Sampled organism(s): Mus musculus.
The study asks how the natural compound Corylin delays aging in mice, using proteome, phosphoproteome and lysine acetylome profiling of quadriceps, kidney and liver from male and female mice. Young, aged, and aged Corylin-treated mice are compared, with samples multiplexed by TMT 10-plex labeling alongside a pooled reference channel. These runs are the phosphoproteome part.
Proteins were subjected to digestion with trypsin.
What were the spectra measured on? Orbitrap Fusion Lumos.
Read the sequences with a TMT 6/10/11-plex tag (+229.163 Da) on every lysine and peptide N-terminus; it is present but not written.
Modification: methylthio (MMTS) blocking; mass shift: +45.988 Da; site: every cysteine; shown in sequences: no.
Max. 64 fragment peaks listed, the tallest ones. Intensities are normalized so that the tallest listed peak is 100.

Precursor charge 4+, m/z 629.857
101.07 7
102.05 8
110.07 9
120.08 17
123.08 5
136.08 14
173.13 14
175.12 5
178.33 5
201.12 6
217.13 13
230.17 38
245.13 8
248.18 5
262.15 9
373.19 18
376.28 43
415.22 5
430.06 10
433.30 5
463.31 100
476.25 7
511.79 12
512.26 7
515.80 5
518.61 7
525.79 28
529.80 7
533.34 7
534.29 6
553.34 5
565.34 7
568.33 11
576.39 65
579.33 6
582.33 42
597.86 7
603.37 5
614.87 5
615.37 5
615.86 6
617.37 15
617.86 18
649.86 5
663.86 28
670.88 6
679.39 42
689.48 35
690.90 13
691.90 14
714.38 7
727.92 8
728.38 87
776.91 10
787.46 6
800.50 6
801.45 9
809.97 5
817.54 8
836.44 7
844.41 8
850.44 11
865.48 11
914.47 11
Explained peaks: {"y1 +K": 376.28, "y2 +S": 463.31, "y3 +L": 576.39, "y4 +L": 689.48, "y5 +Q": 817.54, "b5 2+": 476.25, "b6 2+ +V": 525.79, "b7 2+ +I": 582.33, "b8 2+ +Y": 663.86, "b9 2+ +E": 728.38, "b10 2+ +P": 776.91, "b11 2+ +F": 850.44, "b12 2+ +Q": 914.47, "b15 3+ +LLS": 714.38, "y5-NH3": 800.50, "b7-H3PO4 2+": 533.34, "b8-H3PO4 2+": 614.87, "b9-H3PO4 2+": 679.39, "b10-H3PO4 2+": 727.92, "b11-H3PO4 2+": 801.45, "b12-H3PO4 2+": 865.48, "internal LS-CO": 173.13, "internal LS": 201.12, "internal PF-CO": 217.13, "internal PF": 245.13, "internal PFQ": 373.19, "imm(Q)": 101.07, "imm(E)": 102.05, "imm(F)": 120.08, "imm(Y)": 136.08, "whole tag": 230.17, "b8-H3PO4 2+ isotope": 615.37}
Best match: RRLS(ph)EVIYEPFQLLSK, almost certain, 99%
Elemental formula: C107[13C]8H189N26[15N]2O32P | Calculated mass: 2515.3969 Da | Cleavages seen: 11 of 15 | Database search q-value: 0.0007 | Protein match: Testis-expressed protein 2 (Tex2, Q6ZPJ0) | Species: Mus musculus | Observed mass: 2515.399 Da